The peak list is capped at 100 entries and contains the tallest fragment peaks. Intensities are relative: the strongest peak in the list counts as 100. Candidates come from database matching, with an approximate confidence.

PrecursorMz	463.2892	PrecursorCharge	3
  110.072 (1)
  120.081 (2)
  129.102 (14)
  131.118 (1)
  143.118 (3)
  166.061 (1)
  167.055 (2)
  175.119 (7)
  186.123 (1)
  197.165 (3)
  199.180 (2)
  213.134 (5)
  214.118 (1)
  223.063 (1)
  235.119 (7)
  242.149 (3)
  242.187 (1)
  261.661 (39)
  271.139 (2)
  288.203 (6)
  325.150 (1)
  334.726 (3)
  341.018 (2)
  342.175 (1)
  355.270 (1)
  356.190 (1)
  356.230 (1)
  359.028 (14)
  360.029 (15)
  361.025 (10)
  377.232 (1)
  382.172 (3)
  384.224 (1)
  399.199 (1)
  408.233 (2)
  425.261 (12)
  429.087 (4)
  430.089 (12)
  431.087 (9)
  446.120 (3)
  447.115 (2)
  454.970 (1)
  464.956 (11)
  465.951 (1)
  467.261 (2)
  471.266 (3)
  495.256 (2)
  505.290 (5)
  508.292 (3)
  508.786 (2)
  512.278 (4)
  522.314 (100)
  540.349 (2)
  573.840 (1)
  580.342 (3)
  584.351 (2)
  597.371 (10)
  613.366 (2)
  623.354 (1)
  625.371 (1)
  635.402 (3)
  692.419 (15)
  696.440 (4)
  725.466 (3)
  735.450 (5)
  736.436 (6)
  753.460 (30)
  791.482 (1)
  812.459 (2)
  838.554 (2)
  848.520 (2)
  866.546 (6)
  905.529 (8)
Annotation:
y4: 522.314
y4++: 261.661
b8: 753.460
y6: 692.419
y3: 425.261
b6: 597.371
y9: 905.529
y1: 175.119
int PH: 235.119
b8-NH3: 736.436
y2: 288.203
b9: 866.546
y4-NH3: 505.290
y3++: 213.134
b8-H2O: 735.450
b7: 696.440
int LQ: 242.149
a8: 725.466
b6-NH3: 580.342
y5: 635.402
a9: 838.554
y10-NH3++: 508.786
b5: 540.349
int GGVG: 271.139
y3-NH3: 408.233
H immonium: 110.072
b2: 242.187
y7: 791.482
y11++: 573.840
int LQGG: 356.190
b8++: 377.232
int QGGV: 342.175
int GGV: 214.118
b3: 355.270
Candidate: KILQGGVGIPHIR
Match confidence: almost certain
PTMs: none
Explained intensity: 67%
Cleavages seen: 11 of 12
From protein: Casein kinase I isoform alpha (CSNK1A1, P48729)
Protein positions: 65-77
Taxon: Homo sapiens
Observed mass: 1386.846 Da
Order not shown by the fragments: K1-I2

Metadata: The sample analysed here came from Homo sapiens. Fragmented by HCD.